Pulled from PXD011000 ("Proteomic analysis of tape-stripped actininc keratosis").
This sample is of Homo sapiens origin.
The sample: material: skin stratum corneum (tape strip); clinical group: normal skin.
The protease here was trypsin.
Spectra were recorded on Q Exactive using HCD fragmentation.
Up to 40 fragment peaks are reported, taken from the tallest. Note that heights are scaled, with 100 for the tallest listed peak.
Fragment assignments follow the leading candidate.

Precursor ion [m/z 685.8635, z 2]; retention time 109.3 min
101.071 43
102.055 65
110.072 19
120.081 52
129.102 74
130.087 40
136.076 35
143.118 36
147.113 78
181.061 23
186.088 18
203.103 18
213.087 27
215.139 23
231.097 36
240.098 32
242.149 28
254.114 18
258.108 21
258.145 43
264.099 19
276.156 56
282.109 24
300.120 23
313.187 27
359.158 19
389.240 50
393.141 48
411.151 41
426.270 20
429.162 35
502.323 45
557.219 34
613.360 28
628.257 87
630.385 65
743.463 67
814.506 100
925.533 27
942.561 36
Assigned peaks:
y1+ +K: 147.113
y2+ +E: 276.156
y3+ +L: 389.240
y4+ +L: 502.323
y5+ +Q: 630.385
y6+ +I: 743.463
y7+ +A: 814.506
y8+ +Q: 942.561
b3+ +(pyro)-QST: 300.120
b4+ +E: 429.162
b5+ +Q: 557.219
b6+ +A: 628.257
y1-H2O+: 129.102
y1-NH3+: 130.087
y2-H2O+: 258.145
y5-NH3+: 613.360
y8-NH3+: 925.533
b2-H2O+: 181.061
b3-H2O+: 282.109
b4-H2O+: 411.151
TE-CO internal: 203.103
TE-H2O internal: 213.087
TE internal: 231.097
EQ-H2O internal: 240.098
IQ internal: 242.149
EQ internal: 258.108
QAI internal: 313.187
TEQ internal: 359.158
AIQL internal: 426.270
Imm-Q: 101.071
Imm-E: 102.055
Leading candidate: (pyro)-QSTEQAIQLLEK (confidence 0.99)
Chemical formula: C59H99N15O22
Share of listed intensity explained: 83%
Bonds covered: 9 of 11
Protein match: Iduronate 2-sulfatase (IDS, P22304)
Position in protein: 200-211
Neutral mass: 1369.712 Da
Order taken from the database: Q1-T3